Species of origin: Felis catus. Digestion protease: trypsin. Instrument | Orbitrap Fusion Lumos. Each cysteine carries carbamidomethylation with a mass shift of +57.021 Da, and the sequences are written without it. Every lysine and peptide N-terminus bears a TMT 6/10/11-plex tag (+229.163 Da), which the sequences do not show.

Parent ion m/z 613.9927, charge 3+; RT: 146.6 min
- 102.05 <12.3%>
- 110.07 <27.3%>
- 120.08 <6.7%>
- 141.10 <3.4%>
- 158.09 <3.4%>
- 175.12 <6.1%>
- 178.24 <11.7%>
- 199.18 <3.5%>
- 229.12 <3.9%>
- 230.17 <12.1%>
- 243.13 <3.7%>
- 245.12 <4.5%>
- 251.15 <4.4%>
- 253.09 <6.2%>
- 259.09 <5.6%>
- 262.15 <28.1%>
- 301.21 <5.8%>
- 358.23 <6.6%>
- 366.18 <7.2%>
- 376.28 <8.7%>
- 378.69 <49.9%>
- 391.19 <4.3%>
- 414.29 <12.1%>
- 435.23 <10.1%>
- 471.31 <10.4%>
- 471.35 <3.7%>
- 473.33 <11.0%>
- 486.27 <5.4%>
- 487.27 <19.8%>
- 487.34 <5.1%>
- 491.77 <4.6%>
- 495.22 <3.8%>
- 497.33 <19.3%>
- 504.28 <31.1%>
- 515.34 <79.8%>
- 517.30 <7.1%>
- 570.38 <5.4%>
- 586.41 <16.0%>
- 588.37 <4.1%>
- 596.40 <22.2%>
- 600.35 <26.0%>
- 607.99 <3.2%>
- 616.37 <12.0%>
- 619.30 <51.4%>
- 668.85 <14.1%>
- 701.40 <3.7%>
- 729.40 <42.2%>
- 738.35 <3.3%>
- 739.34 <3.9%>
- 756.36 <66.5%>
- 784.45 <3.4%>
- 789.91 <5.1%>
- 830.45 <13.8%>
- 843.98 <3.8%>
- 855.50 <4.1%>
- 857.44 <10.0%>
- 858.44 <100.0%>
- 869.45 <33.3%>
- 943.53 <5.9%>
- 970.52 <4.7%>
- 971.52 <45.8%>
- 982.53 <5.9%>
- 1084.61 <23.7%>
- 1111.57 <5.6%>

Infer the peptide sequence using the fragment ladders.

Neutral mass 1838.956 Da (precursor m/z 613.9927, 3+).

y series, C-terminal end first, starting from the mass of water plus a proton (19.018):
y1 175.12: +156.10 = R
y2 262.15: +87.03 = S
y3 391.19: +129.04 = E
y4 504.28: +113.09 = L/I
y5 619.30: +115.02 = D
y6 756.36: +137.06 = H
y7 869.45: +113.09 = L/I
y8 982.53: +113.08 = L/I
y9 1111.57: +129.04 = E
Subtract the last y ion from the whole peptide (MH+): 728.39 = a gap, left open

b ladder (N-terminus first), start = proton (1.007):
b1 358.23: +357.22 = Q with the terminal +229.16
b2 487.27: +129.04 = E
b3 600.35: +113.08 = L/I
b4 729.40: +129.05 = E
b5 858.44: +129.04 = E
b6 971.52: +113.08 = L/I
b7 1084.61: +113.09 = L/I

Answer: the peptide is QELEEILHDLESR, with calculated mass 1838.958 Da. The steps do not tell L from I, so the letters chosen there are not shown by the ladders.

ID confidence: 0.99
Fragment annotation: [(102.05, "immonium E"), (110.07, "immonium H"), (158.09, "y1-NH3+"), (175.12, "y1+"), (229.12, "int DL"), (230.17, "cleaved tag"), (243.13, "int EL"), (245.12, "y2-NH3+"), (251.15, "int LH"), (253.09, "int HD"), (259.09, "int EE"), (262.15, "y2+"), (358.23, "b1+"), (366.18, "int LHD"), (378.69, "y6++"), (391.19, "y3+"), (435.23, "y7++"), (486.27, "y4-H2O+"), (487.27, "b2+"), (491.77, "y8++"), (495.22, "int HDLE"), (504.28, "y4+"), (600.35, "b3+"), (607.99, "parent-H2O+++"), (619.30, "y5+"), (668.85, "b9++"), (701.40, "a4+"), (729.40, "b4+"), (738.35, "y6-H2O+"), (739.34, "y6-NH3+"), (756.36, "y6+"), (789.91, "b11++"), (830.45, "a5+"), (858.44, "b5+"), (869.45, "y7+"), (943.53, "a6+"), (971.52, "b6+"), (982.53, "y8+"), (1084.61, "b7+"), (1111.57, "y9+")]